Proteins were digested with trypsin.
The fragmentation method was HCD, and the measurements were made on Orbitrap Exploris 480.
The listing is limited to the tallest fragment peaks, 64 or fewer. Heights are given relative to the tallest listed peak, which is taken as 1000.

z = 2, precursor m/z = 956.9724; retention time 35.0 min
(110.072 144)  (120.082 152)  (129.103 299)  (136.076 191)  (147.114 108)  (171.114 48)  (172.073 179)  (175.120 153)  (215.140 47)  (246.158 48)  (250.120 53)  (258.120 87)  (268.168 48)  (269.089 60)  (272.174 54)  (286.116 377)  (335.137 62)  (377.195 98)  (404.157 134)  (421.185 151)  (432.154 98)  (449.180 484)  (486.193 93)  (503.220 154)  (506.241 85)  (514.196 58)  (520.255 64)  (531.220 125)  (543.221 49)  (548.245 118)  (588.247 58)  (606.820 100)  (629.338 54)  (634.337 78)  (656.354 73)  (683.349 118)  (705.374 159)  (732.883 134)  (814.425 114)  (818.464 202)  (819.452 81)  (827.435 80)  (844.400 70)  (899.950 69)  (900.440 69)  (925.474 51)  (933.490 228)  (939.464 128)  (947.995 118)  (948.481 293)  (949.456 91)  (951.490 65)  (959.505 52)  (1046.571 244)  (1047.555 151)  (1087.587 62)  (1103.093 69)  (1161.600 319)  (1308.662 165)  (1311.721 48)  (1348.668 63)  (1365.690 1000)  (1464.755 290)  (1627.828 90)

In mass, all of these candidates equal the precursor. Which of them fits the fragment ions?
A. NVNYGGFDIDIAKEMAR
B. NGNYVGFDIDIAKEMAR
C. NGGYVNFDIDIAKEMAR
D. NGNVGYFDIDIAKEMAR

NGNYVGFDIDIAKEMAR, candidate B.

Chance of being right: 99%
Ions assigned: 1365.690: y12; 449.180: b4; 286.116: b3; 1161.600: y10; 1464.755: y13; 1046.571: y9; 933.490: y8; 818.464: y7; 136.076: imm Y; 172.073: b2; 1308.662: y11; 705.374: y6; 175.120: y1; 120.082: imm F; 421.185: a4; 732.883: y13++; 531.220: b5-NH3; 683.349: y12++; 548.245: b5; 377.195: y3; 432.154: b4-NH3; 1627.828: y14; 258.120: a3; 506.241: y4; 634.337: y5; 899.950: y16++; 520.255: a5; 1348.668: y12-NH3; 335.137: internal-GNY; 269.089: b3-NH3; 588.247: b6-NH3; 246.158: y2